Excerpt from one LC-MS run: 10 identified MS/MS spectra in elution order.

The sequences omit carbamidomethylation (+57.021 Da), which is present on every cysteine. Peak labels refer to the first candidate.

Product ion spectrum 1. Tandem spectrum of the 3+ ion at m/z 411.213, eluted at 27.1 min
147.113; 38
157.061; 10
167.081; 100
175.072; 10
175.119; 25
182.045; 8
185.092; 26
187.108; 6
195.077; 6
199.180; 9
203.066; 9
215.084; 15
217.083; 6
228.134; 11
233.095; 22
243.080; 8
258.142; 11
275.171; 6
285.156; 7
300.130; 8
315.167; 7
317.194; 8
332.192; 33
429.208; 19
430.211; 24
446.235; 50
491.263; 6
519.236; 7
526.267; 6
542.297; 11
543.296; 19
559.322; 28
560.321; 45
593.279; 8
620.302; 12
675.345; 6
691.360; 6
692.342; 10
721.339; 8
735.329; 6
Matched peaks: {"175.119": "y1", "317.194": "y3", "429.208": "y4-NH3", "446.235": "y4"}
Candidate sequences:
- SKELAEQEAAR, 90%
Modified residues: none; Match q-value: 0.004; Protein: Plectin (Plec, P30427); Precursor neutral mass: 1230.617 Da

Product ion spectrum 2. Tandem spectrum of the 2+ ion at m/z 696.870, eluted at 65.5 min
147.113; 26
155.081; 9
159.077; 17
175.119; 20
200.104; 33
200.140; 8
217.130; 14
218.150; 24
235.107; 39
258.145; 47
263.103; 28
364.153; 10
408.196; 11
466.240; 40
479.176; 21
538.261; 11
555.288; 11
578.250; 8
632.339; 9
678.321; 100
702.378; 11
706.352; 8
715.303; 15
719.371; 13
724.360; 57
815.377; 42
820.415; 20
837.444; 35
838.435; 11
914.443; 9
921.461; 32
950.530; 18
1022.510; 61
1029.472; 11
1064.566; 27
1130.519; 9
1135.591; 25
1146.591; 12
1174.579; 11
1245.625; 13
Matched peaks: {"159.077": "b2", "175.119": "y1", "258.145": "b3", "632.339": "y5", "719.371": "y6", "820.415": "y7", "921.461": "y8", "1022.510": "y9", "1135.591": "y10"}
Candidate sequences:
- TGVITTTSTQLDR, 99%
Modified residues: none; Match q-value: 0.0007; Protein: Desmocollin 2 (Dsc2, D3ZJR7); Precursor neutral mass: 1391.725 Da

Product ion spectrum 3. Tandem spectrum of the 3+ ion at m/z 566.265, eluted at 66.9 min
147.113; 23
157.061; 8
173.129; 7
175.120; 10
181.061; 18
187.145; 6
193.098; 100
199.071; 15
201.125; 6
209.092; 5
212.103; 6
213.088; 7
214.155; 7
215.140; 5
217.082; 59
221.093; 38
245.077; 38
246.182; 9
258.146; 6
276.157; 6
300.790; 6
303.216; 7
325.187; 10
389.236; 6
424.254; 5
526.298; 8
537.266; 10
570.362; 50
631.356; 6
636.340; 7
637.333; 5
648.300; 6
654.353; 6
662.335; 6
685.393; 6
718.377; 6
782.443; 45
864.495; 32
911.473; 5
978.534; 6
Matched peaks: {"147.113": "y1", "217.082": "a2", "245.077": "b2", "258.146": "y2-H2O", "276.157": "y2", "325.187": "internal NPL", "389.236": "y3", "526.298": "y4", "636.340": "y5-H2O", "637.333": "y5-NH3", "654.353": "y5", "662.335": "y13++", "864.495": "y7", "978.534": "y8"}
Candidate sequences:
- DEESGGGSNPLQHLEK, 99%
Modified residues: none; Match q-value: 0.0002; Protein: Coatomer subunit gamma-1 (Copg1, Q4AEF8); Precursor neutral mass: 1695.773 Da

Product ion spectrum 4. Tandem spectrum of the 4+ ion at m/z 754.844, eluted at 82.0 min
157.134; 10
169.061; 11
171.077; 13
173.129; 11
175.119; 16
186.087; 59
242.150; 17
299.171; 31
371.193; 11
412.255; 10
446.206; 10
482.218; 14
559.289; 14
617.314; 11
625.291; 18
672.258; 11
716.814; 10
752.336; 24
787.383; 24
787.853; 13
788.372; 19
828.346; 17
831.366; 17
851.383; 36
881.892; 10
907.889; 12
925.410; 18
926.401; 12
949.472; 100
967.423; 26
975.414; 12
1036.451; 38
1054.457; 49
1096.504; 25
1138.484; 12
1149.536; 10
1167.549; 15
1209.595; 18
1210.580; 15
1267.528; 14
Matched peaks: {"157.134": "a2", "175.119": "y1", "371.193": "internal PSSV", "482.218": "b4", "617.314": "y6", "716.814": "y13++", "752.336": "y14++", "787.383": "y8-CH4SO", "787.853": "y15++", "831.366": "y16++", "851.383": "y8", "881.892": "y17++", "925.410": "y18++", "967.423": "b9", "1036.451": "b10-H2O", "1054.457": "b10", "1149.536": "b11-H2O", "1167.549": "b11"}
Candidate sequences:
- ALCHPSSVDSLSTSAATEDHVSM(+15.99)GGWAAR, 90%
Modified residues: oxidation on M23; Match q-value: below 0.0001; Protein: Histidine ammonia-lyase (Hal, P21213); Precursor neutral mass: 3015.347 Da
Further peaks fit a co-eluting peptide: GQILM(+15.99)PNIGYGSNK (2+, m/z 754.39): b2 186.087, b3 299.171, b4 412.255, b5 559.289, y6 625.291, y9 949.472, y10 1096.504, y11 1209.595

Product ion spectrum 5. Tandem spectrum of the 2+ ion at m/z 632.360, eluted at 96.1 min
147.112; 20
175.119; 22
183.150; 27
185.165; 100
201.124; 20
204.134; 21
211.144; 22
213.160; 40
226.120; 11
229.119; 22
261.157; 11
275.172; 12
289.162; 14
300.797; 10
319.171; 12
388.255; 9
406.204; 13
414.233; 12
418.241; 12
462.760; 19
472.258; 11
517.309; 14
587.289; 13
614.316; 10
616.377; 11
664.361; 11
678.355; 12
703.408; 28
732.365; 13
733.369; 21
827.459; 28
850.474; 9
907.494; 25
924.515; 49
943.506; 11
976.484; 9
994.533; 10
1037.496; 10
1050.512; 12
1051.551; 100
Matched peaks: {"175.119": "y1", "185.165": "a2", "213.160": "b2", "319.171": "y3", "414.233": "b5", "418.241": "y4", "517.309": "y5", "616.377": "y6", "703.408": "y7", "850.474": "y8", "907.494": "y9", "994.533": "y10", "1051.551": "y11"}
Candidate sequences:
- LVGSGFSVVVGSR, 90%
Modified residues: none; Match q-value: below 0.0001; Protein: Metalloreductase STEAP3 (Steap3, Q5RKL5); Precursor neutral mass: 1262.705 Da

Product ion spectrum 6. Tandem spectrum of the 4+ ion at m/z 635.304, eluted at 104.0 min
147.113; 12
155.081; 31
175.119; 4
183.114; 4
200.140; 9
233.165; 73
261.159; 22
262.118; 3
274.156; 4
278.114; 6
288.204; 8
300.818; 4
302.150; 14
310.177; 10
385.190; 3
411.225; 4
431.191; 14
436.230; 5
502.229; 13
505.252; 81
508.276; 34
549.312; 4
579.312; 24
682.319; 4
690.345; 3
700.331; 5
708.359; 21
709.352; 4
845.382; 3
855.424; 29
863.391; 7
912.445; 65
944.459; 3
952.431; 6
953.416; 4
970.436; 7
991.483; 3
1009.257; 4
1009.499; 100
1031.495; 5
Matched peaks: {"175.119": "y1", "200.140": "a2", "436.230": "y3", "549.312": "y4", "944.459": "y8", "952.431": "b8-H2O", "953.416": "b8-NH3", "970.436": "b8", "1031.495": "y9"}
Candidate sequences:
- NIFHQNDTIYNFSSNGHLFNR, 90%
Modified residues: none; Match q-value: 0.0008; Protein: Cytochrome P450 4A10 (Cyp4a10, P08516); Precursor neutral mass: 2537.187 Da
Further peaks fit a co-eluting peptide: FLPGFEAPTYK (2+, m/z 635.33): y1 147.113, b2 261.159, y2 310.177, y3 411.225, y4 508.276, y5 579.312, y6 708.359, y7 855.424, y8 912.445, y9 1009.499

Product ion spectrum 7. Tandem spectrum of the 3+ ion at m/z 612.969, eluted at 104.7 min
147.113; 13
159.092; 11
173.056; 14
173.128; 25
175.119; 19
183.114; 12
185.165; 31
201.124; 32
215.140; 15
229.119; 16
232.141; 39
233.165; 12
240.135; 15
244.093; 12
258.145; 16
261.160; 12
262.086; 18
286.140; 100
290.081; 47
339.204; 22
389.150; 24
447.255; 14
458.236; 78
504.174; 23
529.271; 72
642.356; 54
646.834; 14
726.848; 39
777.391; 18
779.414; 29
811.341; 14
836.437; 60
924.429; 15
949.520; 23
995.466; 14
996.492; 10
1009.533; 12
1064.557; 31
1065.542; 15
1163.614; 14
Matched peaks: {"173.056": "b2", "175.119": "y1", "201.124": "internal DL-CO", "229.119": "internal DL", "232.141": "y2", "258.145": "a3", "262.086": "internal CE-CO", "286.140": "b3", "290.081": "internal CE", "389.150": "internal VCE", "458.236": "y4", "504.174": "internal CEVD", "529.271": "y5", "642.356": "y6", "646.834": "y12++", "726.848": "y13++", "779.414": "y7", "836.437": "y8", "949.520": "y9", "1064.557": "y10", "1163.614": "y11"}
Candidate sequences:
- GDLVCEVDLGHLAPEGR, 99%
Modified residues: only the fixed ones; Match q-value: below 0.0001; Protein: 15-oxoprostaglandin 13-reductase (Ptgr3, D4A264); Precursor neutral mass: 1835.885 Da

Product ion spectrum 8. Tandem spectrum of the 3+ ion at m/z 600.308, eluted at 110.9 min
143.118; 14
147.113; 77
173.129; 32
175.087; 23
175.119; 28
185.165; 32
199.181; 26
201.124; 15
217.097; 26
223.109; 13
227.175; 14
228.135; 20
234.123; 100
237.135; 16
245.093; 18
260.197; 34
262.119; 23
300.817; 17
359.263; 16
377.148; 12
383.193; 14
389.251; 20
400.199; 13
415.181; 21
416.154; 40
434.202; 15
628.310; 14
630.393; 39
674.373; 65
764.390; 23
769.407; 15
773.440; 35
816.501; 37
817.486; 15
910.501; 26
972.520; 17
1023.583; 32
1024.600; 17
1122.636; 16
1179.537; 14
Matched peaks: {"147.113": "y1", "234.123": "a2", "237.135": "internal HV", "245.093": "b2-NH3", "260.197": "y2", "262.119": "b2", "359.263": "y3", "377.148": "b3", "400.199": "internal YHV", "415.181": "internal VAED", "416.154": "internal DYH", "674.373": "y6", "769.407": "y13++", "773.440": "y7", "910.501": "y8", "1023.583": "y9"}
Candidate sequences:
- NFDYHVLHVAEDVIK, 99%
Modified residues: none; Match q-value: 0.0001; Protein: Prostaglandin G/H synthase 1 (Ptgs1, Q63921); Precursor neutral mass: 1797.902 Da

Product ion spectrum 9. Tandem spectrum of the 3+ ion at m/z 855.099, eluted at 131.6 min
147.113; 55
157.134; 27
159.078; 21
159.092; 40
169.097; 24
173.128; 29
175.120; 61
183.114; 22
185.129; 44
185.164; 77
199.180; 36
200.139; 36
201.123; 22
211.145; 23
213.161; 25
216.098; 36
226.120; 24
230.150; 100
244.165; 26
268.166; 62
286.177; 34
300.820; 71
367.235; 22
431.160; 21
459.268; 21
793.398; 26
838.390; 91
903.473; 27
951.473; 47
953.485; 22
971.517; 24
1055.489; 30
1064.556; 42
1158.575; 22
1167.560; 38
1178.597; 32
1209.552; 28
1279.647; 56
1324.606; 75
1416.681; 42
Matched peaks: {"175.120": "y1", "230.150": "b2", "838.390": "y7", "951.473": "y8", "1064.556": "y9", "1167.560": "y20++", "1178.597": "y10", "1279.647": "y11"}
Candidate sequences:
- TKTEDMLSQLHTNLLGTMLTCR, 90%
Modified residues: only the fixed ones; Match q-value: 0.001; Protein: 3-oxoacyl-[acyl-carrier-protein] reductase (Cbr4, Q7TS56); Precursor neutral mass: 2562.275 Da

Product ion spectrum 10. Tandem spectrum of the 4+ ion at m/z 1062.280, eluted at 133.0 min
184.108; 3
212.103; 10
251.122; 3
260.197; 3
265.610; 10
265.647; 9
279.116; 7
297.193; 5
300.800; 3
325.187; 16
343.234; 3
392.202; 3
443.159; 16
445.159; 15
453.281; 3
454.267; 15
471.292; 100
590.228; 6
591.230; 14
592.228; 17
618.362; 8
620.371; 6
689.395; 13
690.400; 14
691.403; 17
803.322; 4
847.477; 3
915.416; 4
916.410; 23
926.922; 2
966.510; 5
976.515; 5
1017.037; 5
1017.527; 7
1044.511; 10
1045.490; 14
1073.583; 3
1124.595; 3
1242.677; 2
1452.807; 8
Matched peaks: {"251.122": "a2", "279.116": "b2", "343.234": "y3", "392.202": "b3", "847.477": "b7", "926.922": "b16++", "966.510": "y18++", "976.515": "b8", "1017.037": "y19++", "1073.583": "y20++", "1242.677": "y11", "1452.807": "y13"}
Candidate sequences:
- MFILDKVEGDTCSLNEFTITGSTYAPIGEVQKDDKPVK, 90%
Modified residues: only the fixed ones; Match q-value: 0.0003; Precursor neutral mass: 4245.091 Da

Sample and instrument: Origin (species): Rattus norvegicus. Experimental condition: strain: Sprague-Dawley; material: liver; treatment: none (standard diet alone); dose: 0 mg/kg body weight; medium: standard diet; time: 12 weeks. The protease used was trypsin. Peptides were fragmented with HCD and the spectra were recorded on Q Exactive.